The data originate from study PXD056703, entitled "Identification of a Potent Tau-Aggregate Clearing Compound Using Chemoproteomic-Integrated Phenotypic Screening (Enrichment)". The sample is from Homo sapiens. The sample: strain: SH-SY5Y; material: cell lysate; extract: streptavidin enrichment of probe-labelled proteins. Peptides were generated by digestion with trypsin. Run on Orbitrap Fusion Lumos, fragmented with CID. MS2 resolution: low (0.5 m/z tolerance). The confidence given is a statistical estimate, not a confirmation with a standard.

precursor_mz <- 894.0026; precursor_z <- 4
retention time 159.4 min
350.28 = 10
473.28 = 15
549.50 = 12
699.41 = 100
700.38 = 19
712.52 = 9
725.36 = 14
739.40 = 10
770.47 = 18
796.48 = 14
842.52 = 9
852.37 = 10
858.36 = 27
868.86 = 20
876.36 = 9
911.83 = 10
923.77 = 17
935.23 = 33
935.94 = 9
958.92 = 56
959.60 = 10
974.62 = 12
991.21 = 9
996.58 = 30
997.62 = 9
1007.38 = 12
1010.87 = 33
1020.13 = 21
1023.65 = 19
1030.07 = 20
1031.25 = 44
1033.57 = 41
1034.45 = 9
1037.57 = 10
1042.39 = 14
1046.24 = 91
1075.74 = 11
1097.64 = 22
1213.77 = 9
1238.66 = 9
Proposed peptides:
1. (+229.16)-AVAAAAAAAVTPAAIAAATTTLAQEEPVAAPEPK(+229.16)	0.60
Observed mass: 3571.981 Da
Peak labels: 350.28 (y4^2); 473.28 (y2); 549.50 (b11^2); 699.41 (y4); 700.38 (y4 13C); 712.52 (y11^2); 770.47 (y5); 796.48 (b17^2); 974.62 (b21-H2O^2); 996.58 (b10); 997.62 (b10 13C); 1031.25 (b22-H2O^2); 1037.57 (y8); 1075.74 (b23^2); 1097.64 (b11); 1238.66 (y23^2)